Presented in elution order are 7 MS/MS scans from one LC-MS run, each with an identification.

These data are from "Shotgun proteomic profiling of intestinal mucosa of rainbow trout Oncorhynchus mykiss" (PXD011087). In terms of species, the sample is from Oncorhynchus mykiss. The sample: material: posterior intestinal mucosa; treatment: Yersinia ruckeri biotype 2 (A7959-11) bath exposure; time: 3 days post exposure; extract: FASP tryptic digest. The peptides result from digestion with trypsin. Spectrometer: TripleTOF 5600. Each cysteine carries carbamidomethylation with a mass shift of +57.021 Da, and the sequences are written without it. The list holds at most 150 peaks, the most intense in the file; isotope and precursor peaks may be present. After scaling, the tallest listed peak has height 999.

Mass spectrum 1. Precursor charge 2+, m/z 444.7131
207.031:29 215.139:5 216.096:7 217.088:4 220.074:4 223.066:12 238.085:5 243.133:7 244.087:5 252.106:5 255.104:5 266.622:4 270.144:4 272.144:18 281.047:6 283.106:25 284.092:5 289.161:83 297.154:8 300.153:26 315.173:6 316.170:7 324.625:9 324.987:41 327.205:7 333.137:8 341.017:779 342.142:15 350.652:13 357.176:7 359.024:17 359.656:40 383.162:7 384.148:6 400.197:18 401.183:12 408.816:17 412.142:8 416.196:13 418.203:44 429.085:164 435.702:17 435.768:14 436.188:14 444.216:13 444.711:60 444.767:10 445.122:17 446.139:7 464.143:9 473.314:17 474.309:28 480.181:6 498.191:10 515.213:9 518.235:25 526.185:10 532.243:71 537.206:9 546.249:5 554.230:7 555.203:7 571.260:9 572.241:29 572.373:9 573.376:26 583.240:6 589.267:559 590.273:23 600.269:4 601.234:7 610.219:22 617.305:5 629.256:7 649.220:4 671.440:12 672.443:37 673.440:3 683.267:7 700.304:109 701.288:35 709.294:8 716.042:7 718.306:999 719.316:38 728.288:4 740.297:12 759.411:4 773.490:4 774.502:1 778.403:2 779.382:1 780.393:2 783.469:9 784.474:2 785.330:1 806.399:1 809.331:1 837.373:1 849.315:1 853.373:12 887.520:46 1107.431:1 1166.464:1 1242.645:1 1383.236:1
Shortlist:
1) GLEGNENR 99%
Modified residues: none | Bond coverage: 6 of 7 | Observed mass: 887.412 Da | Residues the ladder does not order: N7-R8
Ions assigned: internal LE-CO at 215.139, internal LE at 243.133, y4^2+ at 266.622, y2 at 289.161, b3 at 300.153, y6-H2O^2+ at 350.652, b4 at 357.176, y6^2+ at 359.656, y3-H2O at 400.197, y3-NH3 at 401.183, y7^2+ at 416.196, y3 at 418.203, precursor-H2O^2+ at 435.702, precursor-NH3^2+ at 436.188, precursor^2+ at 444.711, y4-NH3 at 515.213, y4 at 532.243, y5-H2O at 571.260, y5-NH3 at 572.241, b6-NH3 at 583.240, y5 at 589.267, y5 isotope at 590.273, b6 at 600.269, y6-H2O at 700.304, y6-NH3 at 701.288, y6 at 718.306

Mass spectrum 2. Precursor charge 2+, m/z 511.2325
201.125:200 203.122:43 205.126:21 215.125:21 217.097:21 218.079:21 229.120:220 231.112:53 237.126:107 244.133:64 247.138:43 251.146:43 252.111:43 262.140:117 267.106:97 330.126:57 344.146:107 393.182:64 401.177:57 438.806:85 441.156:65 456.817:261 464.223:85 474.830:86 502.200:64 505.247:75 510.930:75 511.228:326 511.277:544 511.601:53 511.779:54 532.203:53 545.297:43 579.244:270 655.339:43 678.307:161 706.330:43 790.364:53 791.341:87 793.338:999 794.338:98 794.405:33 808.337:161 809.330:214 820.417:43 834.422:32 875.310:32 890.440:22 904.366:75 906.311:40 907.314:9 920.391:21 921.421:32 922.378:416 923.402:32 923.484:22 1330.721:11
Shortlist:
1) VEDVDAMDK 99%
Modified residues: none | Bond coverage: 7 of 8 | Observed mass: 1020.450 Da | Residues the ladder does not order: D8-K9
Ions assigned: a2 at 201.125, b2 at 229.120, y2-H2O at 244.133, y2 at 262.140, b3 at 344.146, y3 at 393.182, y4 at 464.223, precursor^2+ at 511.228, y5 at 579.244, y6 at 678.307, y7 at 793.338, y7 isotope at 794.338, y8-H2O at 904.366, y8 at 922.378

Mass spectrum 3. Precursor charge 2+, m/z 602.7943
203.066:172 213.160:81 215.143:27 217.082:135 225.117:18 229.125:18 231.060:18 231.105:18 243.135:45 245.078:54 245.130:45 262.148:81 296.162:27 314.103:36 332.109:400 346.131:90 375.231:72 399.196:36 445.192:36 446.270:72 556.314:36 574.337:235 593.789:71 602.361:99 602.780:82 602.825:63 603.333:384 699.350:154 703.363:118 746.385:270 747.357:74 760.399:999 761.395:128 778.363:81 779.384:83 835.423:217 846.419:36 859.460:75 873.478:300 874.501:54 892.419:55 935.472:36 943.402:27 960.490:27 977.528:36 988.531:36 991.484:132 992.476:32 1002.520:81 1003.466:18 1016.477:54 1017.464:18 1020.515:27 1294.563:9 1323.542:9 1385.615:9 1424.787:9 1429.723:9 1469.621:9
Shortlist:
1) SDEIGEQALSR 99%
Modified residues: none | Bond coverage: 8 of 10 | Observed mass: 1203.574 Da | Residues the ladder does not order: S1-D2, S10-R11
Ions assigned: b2 at 203.066, internal DE-CO at 217.082, internal EI at 243.135, internal DE at 245.078, y2 at 262.148, b3-H2O at 314.103, b3 at 332.109, y3 at 375.231, b4 at 445.192, y4 at 446.270, y5-H2O at 556.314, y5 at 574.337, precursor-H2O^2+ at 593.789, y6 at 703.363, y7 at 760.399, y7 isotope at 761.395, y8 at 873.478, y9 at 1002.520

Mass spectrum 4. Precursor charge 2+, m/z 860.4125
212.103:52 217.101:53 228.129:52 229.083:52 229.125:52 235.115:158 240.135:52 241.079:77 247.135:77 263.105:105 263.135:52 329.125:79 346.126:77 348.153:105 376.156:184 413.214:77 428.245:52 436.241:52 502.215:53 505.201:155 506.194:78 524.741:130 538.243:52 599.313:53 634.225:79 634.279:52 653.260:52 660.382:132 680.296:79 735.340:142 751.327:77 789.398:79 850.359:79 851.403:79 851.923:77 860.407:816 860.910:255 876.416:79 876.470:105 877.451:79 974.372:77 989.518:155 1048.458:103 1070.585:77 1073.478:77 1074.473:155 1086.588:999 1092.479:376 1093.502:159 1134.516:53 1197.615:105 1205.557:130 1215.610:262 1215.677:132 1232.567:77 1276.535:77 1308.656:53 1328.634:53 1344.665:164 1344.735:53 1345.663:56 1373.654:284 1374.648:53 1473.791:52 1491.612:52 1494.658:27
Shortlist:
1) (ac)-ADFEEPLSEEEKVR 90%
Modified residues: acetylation on the N-terminus | Bond coverage: 6 of 13 | From protein: F-actin-capping protein subunit alpha (GSONMT00026647001, A0A060YDP4) | Observed mass: 1718.810 Da | Residues the ladder does not order: A1-D2, L7-S8, E9-R14
Ions assigned: b2 at 229.083, internal SEE at 346.126, a3 at 348.153, b3 at 376.156, b4 at 505.201, y10-H2O^2+ at 599.313, b5 at 634.225, y6 at 789.398, precursor-H2O^2+ at 851.403, precursor^2+ at 860.407, precursor^2+ isotope at 860.910, y8 at 989.518, y9 at 1086.588, y10-H2O at 1197.615, y10 at 1215.610, y11 at 1344.665, y11 isotope at 1345.663

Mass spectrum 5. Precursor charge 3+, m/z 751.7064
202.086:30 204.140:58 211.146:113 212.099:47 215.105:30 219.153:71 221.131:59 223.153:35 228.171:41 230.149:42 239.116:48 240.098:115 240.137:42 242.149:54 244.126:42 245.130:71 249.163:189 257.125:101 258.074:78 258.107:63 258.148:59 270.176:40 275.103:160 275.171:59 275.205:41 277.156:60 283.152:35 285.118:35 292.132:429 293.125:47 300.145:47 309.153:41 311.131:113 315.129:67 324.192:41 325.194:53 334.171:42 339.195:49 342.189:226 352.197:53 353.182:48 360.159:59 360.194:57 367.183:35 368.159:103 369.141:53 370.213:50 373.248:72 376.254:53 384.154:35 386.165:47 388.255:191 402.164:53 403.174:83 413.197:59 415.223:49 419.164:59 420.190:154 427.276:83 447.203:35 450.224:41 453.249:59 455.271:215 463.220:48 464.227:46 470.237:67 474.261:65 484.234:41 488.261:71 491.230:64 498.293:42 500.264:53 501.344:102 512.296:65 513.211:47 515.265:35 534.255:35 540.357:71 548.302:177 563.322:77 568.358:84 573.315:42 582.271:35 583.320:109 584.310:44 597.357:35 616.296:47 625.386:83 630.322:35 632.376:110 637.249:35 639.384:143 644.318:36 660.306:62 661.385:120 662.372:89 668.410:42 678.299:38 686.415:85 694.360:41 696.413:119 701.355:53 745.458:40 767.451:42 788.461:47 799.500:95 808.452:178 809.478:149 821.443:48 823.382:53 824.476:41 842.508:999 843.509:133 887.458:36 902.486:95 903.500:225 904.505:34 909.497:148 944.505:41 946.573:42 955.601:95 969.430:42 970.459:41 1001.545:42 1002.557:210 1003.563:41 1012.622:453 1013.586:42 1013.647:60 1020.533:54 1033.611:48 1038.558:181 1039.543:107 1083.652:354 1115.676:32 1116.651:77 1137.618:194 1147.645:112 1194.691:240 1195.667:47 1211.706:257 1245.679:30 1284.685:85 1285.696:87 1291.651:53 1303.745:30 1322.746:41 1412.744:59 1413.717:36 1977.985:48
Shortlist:
1) LYGEQSYQFVETFLGDTKK 99%
Modified residues: none | Bond coverage: 14 of 18 | Observed mass: 2252.097 Da | Residues the ladder does not order: L1-Y2, Q5-S6, G15-D16
Ions assigned: a2 at 249.163, y2 at 275.205, b2 at 277.156, b3 at 334.171, y3 at 376.254, b4 at 463.220, y4-NH3 at 474.261, y5 at 548.302, b6-H2O at 660.306, y6 at 661.385, b6 at 678.299, y7 at 808.452, y8 at 909.497, b8 at 969.430, y9-H2O at 1020.533, y9 at 1038.558, y10 at 1137.618, y11 at 1284.685, y11 isotope at 1285.696, y12 at 1412.744

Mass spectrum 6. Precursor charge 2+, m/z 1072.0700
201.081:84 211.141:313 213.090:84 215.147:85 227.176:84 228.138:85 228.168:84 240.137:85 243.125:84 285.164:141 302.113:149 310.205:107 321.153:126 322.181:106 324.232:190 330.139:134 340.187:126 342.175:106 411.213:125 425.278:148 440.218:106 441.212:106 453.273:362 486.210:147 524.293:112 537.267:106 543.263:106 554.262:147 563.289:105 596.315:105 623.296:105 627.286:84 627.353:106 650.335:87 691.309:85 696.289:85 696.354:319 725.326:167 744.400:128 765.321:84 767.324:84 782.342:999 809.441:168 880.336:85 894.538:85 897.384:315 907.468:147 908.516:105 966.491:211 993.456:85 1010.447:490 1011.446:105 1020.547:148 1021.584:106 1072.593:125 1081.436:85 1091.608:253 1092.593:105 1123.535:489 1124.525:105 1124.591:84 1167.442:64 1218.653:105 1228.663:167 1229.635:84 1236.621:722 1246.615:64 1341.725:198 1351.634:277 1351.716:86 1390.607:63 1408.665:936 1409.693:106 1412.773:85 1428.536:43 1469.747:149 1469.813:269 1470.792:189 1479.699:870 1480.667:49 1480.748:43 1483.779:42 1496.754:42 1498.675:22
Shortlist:
1) STMVAALGALHALYMPLEVR 90%
Modified residues: none | Bond coverage: 8 of 19 | Observed mass: 2142.125 Da | Residues the ladder does not order: S1-L7, M15-R20
Ions assigned: b3-H2O at 302.113, b6-H2O at 543.263, y6 at 744.400, y7 at 907.468, y8 at 1020.547, y9 at 1091.608, b13-H2O at 1218.653, y10 at 1228.663, y11 at 1341.725, y12 at 1412.773, y13 at 1469.813

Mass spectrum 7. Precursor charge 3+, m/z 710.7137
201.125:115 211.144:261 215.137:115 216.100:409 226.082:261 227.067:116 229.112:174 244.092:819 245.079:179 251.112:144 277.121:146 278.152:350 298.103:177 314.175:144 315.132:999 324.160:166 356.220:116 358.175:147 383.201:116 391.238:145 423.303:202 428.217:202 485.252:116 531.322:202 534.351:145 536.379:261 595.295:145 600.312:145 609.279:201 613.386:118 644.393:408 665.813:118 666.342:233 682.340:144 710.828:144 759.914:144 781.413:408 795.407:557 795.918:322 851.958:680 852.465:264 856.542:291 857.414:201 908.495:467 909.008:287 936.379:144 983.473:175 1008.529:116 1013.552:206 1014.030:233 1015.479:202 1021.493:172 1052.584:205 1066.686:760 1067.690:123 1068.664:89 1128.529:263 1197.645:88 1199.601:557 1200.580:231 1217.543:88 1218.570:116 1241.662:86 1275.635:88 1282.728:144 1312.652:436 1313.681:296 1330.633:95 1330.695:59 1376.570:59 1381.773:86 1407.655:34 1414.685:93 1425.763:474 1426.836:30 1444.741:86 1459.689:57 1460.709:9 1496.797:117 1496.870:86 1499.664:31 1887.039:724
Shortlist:
1) NEALIALLRDGESLEDLMK 90%
Modified residues: none | Bond coverage: 8 of 18 | Observed mass: 2129.119 Da | Residues the ladder does not order: A6-D10, G11-D16, M18-K19
Ions assigned: a2 at 216.100, b2-H2O at 226.082, b2-NH3 at 227.067, b2 at 244.092, y2 at 278.152, b3-NH3 at 298.103, b3 at 315.132, y3 at 391.238, b4 at 428.217, y14^2+ at 795.407, y15^2+ at 851.958, y15^2+ isotope at 852.465, y16^2+ at 908.495, y18^2+ at 1008.529, y9 at 1021.493, y17 at 1887.039